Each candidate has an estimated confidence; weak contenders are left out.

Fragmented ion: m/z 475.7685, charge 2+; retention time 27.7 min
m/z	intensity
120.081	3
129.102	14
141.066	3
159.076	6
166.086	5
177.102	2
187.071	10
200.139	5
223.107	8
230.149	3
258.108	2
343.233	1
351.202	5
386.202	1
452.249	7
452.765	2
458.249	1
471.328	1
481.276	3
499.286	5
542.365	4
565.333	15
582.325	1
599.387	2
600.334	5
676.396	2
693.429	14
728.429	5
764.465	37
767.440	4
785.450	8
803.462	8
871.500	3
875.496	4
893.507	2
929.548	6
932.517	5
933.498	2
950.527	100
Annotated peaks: 950.527 (prec), 764.465 (y7), 565.333 (y5), 693.429 (y6), 187.071 (b2), 223.107 (y2), 785.450 (b8), 452.249 (y4), 159.076 (a2), 600.334 (b6), 499.286 (b5), 200.139 (AK internal), 351.202 (y3), 166.086 (y1), 728.429 (b7), 767.440 (b8-H2O), 875.496 (y8-H2O), 120.081 (F immonium), 230.149 (TK internal), 481.276 (b5-H2O), 258.108 (b3), 893.507 (y8), 676.396 (y6-NH3), 582.325 (b6-H2O), 343.233 (KLT internal), 386.202 (b4), 471.328 (KLTK internal)
Putative IDs:
* GEAKLTKGF: 0.99
Molecular formula: C43H71N11O13 | Monoisotopic mass: 949.5233 Da | Mass error: -0.9 ppm | Explained intensity: 83% | Backbone bonds with an ion: 8 of 8 | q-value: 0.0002 | Observed mass: 949.522 Da

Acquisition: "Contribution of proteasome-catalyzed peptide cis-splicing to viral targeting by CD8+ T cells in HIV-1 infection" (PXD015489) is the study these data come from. Source organism: Homo sapiens. Conditions of this sample: strain: C8166; material: T cell line cells; treatment: HIV-1 IIIB infection; extract: HLA class I-bound peptides (W6/32 immunoprecipitation). The experiment did not involve protease digestion of the sample. The mass spectrometer was Orbitrap Fusion Lumos.